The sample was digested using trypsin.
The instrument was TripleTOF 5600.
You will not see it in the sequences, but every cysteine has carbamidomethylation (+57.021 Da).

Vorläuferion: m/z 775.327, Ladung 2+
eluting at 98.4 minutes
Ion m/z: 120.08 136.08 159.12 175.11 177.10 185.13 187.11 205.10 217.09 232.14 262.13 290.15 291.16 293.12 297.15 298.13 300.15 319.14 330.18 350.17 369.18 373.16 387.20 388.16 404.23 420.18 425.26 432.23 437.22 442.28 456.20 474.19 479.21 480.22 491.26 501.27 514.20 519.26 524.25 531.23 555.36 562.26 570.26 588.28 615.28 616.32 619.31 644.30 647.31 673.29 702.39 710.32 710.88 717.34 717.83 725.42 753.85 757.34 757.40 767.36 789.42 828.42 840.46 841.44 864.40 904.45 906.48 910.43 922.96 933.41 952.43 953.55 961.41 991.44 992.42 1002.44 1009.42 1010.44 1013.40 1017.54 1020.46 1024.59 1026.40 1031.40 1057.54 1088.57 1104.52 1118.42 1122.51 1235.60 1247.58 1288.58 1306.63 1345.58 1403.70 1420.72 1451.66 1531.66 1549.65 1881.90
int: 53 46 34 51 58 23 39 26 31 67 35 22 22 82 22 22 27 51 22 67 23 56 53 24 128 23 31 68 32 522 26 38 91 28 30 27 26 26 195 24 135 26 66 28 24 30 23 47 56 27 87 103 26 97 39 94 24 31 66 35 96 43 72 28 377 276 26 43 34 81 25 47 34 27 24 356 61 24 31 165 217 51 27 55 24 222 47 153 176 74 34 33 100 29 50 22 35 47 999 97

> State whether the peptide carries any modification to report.
Yes, phosphorylation on S7.

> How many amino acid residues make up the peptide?
The peptide is 14 residues long.

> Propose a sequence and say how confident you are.
GFGGLSS[Phospho]PGWSFDR 99%

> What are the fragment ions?
* 120.08 = immonium F
* 177.10 = a2
* 205.10 = b2
* 262.13 = b3
* 290.15 = y2
* 319.14 = b4
* 404.23 = a5
* 420.18 = y3-NH3
* 432.23 = b5
* 437.22 = y3
* 519.26 = b6
* 524.25 = y4
* 588.28 = b7-H3PO4
* 673.29 = y12(2+)
* 710.32 = y5
* 767.36 = y6
* 864.40 = y7
* 933.41 = y8-H3PO4
* 1013.40 = y8-H2O
* 1020.46 = y9-H3PO4
* 1026.40 = b10
* 1031.40 = y8
* 1118.42 = y9
* 1247.58 = y12-H3PO4
* 1345.58 = y12
* 1549.65 = prec
Apparently also in the isolation window: SVYEPM[Oxidation]QTGLIAIDSM[Oxidation]IPIGR (3+), giving b2 187.11, y4 442.28, y5 555.36, b10 1122.51, b11 1235.60, b12 1306.63, b17 1881.90